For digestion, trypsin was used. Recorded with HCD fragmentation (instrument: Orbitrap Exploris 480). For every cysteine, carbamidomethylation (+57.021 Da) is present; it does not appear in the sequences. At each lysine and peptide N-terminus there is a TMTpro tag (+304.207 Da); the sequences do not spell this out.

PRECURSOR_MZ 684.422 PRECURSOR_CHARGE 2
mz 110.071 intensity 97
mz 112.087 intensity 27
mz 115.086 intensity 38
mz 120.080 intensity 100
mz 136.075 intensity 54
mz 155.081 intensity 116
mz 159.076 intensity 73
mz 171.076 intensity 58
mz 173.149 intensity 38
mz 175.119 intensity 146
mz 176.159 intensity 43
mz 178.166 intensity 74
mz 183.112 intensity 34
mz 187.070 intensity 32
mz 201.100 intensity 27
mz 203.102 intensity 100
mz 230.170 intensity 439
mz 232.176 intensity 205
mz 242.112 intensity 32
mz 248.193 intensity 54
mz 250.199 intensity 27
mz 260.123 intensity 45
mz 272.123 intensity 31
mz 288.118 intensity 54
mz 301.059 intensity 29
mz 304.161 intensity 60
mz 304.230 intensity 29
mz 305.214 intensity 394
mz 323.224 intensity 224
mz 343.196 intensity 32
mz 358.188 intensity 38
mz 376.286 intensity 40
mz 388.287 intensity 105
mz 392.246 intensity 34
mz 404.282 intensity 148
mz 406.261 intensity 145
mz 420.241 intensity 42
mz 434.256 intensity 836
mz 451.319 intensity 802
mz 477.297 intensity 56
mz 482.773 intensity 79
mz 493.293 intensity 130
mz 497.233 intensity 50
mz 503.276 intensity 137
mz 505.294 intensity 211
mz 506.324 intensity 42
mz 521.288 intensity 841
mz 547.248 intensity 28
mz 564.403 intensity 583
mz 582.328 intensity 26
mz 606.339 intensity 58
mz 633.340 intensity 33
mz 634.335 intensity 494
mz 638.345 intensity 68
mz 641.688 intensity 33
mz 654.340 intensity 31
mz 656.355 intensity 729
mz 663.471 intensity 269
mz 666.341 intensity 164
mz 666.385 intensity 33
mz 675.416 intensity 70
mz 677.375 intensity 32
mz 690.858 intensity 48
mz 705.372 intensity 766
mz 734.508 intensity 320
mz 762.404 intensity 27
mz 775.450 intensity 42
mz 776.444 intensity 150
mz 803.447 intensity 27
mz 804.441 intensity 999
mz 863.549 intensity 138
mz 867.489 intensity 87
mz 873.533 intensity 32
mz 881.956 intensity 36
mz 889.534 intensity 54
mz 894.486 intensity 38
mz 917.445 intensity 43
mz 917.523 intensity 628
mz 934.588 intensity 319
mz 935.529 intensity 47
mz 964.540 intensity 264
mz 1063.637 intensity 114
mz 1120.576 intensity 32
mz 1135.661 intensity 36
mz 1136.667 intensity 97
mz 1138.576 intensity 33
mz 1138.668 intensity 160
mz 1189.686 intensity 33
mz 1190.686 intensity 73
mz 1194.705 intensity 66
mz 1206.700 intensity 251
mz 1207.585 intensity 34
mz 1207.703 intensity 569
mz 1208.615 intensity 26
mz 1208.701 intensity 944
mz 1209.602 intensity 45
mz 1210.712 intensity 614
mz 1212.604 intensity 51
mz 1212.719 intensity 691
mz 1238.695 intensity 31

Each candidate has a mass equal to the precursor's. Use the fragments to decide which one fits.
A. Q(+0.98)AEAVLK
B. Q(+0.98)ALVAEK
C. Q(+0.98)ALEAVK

The answer is Q(+0.98)AEAVLK, option A. How many b and y ions match? 12 for A, 6 for B and 6 for C.

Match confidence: almost certain
Peak labels:
451.319 y(1) +K
564.403 y(2) +L
663.471 y(3) +V
734.508 y(4) +A
863.549 y(5) +E
934.588 y(6) +A
434.256 b(1) +Q(+0.98)
505.294 b(2) +A
634.335 b(3) +E
705.372 b(4) +A
804.441 b(5) +V
917.523 b(6) +L
406.261 a(1)
477.297 a(2)
606.339 a(3)
677.375 a(4)
776.444 a(5)
889.534 a(6)
675.416 p-H2O 2+
272.123 internal-AEA
305.214 intact tag